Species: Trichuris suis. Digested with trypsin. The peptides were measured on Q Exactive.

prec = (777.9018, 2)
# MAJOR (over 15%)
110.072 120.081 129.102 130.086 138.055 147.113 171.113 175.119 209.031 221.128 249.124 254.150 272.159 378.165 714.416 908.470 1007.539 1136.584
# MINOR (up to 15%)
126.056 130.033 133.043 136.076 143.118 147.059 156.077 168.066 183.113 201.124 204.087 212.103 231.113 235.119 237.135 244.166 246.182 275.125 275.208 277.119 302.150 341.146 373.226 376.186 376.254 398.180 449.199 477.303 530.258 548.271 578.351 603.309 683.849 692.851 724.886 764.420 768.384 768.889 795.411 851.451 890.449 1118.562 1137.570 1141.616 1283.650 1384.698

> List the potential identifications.
VATFEVGSGETTTKK (near certain)

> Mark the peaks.
147.113 is y1, 275.208 is y2, 376.254 is y3, 477.303 is y4, 578.351 is y5, 764.420 is y7, 851.451 is y8, 908.470 is y9, 1007.539 is y10, 1136.584 is y11, 1283.650 is y12, 1384.698 is y13, 692.851 is y13^2, 171.113 is b2, 272.159 is b3, 548.271 is b5, 129.102 is y1-H2O, 130.086 is y1-NH3, 1118.562 is y11-H2O, 683.849 is y13-H2O^2, 254.150 is b3-H2O, 530.258 is b5-H2O, 143.118 is a2, 244.166 is a3, 221.128 is internal TF-CO, 231.113 is internal TF-H2O, 249.124 is internal TF, 277.119 is internal FE, 376.186 is internal FEV, 378.165 is internal TFE, 120.081 is Imm-F

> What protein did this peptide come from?
Sulfide:quinone oxidoreductase, mitochondrial (M514_10751, A0A085MTY7), residues 308 to 322.

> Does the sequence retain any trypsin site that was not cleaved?
1, namely after K14.